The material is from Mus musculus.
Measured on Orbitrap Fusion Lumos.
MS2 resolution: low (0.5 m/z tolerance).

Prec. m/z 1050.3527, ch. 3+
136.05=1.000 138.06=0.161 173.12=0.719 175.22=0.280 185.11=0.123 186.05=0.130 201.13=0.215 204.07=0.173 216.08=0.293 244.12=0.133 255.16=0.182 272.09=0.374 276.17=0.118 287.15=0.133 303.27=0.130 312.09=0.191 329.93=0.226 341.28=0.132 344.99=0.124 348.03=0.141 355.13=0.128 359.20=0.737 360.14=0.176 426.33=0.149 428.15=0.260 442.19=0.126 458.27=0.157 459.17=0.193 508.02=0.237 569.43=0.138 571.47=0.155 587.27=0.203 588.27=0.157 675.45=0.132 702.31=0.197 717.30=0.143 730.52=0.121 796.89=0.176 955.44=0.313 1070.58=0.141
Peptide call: not identified
Neutral mass: 3148.036 Da